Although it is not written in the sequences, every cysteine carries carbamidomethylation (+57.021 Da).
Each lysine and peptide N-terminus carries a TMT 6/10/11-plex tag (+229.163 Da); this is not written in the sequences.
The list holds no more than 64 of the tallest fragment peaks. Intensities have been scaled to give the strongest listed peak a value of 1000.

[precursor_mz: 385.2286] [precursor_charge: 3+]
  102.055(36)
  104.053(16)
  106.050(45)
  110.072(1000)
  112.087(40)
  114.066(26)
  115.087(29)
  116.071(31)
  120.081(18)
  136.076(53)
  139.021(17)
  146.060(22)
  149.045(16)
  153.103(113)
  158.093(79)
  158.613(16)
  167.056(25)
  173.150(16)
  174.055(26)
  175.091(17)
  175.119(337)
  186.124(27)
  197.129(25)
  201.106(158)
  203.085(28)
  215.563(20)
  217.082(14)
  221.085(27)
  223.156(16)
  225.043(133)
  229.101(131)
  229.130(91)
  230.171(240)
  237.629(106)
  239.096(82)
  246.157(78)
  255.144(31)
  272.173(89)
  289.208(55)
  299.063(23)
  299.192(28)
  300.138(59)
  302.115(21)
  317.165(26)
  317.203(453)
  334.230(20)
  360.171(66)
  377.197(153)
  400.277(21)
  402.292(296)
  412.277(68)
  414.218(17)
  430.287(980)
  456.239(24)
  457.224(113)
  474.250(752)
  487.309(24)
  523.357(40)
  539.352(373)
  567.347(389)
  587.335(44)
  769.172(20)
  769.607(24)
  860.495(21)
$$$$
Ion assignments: 175.119 is y1, 246.157 is y2, 377.197 is y3, 474.250 is y4, 237.629 is y4 2+, 587.335 is y5, 317.203 is b1, 430.287 is b2, 567.347 is b3, 158.093 is y1-NH3, 229.130 is y2-NH3, 360.171 is y3-NH3, 456.239 is y4-H2O, 457.224 is y4-NH3, 412.277 is b2-H2O, 289.208 is a1, 402.292 is a2, 539.352 is a3, 175.091 is MA-CO internal, 201.106 is PM-CO internal, 203.085 is MA internal, 229.101 is PM internal, 300.138 is PMA internal, 104.053 is M immonium, 110.072 is H immonium, 112.087 is R-NH3 immonium, 230.171 is tag ion
Best match: SLHLPMAR, probability 99%
Error: -0.1 ppm
Explained intensity: 83%
Backbone bonds with an ion: 7 of 7
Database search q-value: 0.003
Protein: Tyrosine-protein phosphatase non-receptor type 14 (PTPN14, Q15678)
Location: 660-667
Organism: Homo sapiens

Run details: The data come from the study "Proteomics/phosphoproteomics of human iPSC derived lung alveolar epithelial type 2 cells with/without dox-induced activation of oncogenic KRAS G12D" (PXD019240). Organism: Homo sapiens. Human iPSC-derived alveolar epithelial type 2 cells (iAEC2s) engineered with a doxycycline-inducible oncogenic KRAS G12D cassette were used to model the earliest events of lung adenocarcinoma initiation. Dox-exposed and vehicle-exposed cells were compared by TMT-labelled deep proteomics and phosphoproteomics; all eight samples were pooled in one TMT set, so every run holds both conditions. Experimental condition: strain: iPSC line with NKX2-1 GFP and SFTPC tdTomato reporters; material: iPSC-derived alveolar epithelial type 2 cells; genotype: doxycycline-inducible KRAS G12D in AAVS1; extract: whole proteome; tmt mix: doxycycline vs vehicle. Protein digestion was performed with trypsin. The mass spectrometer used for acquisition was Q Exactive HF-X. Where isotope peaks gave a fragment's charge, it was converted to its singly charged m/z.